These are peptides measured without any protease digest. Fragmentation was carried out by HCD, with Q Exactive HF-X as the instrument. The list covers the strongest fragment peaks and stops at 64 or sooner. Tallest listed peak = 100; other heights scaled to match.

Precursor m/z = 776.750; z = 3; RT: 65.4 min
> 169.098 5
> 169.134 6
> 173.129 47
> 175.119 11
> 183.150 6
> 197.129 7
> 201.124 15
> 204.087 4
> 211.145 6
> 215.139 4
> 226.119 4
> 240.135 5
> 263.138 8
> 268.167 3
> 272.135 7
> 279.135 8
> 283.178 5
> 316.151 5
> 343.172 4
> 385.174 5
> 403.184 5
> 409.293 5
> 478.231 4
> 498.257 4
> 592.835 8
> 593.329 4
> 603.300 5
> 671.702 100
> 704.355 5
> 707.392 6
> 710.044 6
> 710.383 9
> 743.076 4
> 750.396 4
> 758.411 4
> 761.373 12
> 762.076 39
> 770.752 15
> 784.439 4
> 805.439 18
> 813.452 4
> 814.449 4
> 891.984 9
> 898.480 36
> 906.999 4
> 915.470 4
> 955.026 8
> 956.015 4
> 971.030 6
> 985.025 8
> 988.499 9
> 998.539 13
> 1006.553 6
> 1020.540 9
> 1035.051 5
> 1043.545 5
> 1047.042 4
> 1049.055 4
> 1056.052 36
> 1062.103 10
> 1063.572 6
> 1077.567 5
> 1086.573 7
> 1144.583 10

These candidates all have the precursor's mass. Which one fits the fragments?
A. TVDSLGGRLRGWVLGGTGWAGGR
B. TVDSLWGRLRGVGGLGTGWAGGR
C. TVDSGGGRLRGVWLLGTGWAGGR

B, i.e. TVDSLWGRLRGVGGLGTGWAGGR. Matching b and y ions: 14 for A, 19 for B and 13 for C.

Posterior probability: 99%
Interpreted peaks: 173.13 -> a2, 175.12 -> y1, 201.12 -> b2, 272.14 -> y3-NH3, 316.15 -> b3, 343.17 -> y4-NH3, 385.17 -> b4-H2O, 403.18 -> b4, 498.26 -> b5-H2O, 592.84 -> b10++, 603.30 -> y6, 671.70 -> y20+++, 704.36 -> y7, 707.39 -> y15++, 710.04 -> y21+++, 710.38 -> y21+++ isotope, 761.37 -> y8, 770.75 -> precursor-H2O+++, 784.44 -> b15++, 805.44 -> y17-NH3++, 891.98 -> b18++, 898.48 -> y18-NH3++, 907.00 -> y18++, 915.47 -> b8, 955.03 -> y19-NH3++, 985.03 -> b19++, 988.50 -> y11, 998.54 -> y20-NH3++, 1020.54 -> b20++, 1049.06 -> b21++, 1056.05 -> y21-NH3++, 1077.57 -> b22++, 1144.58 -> y13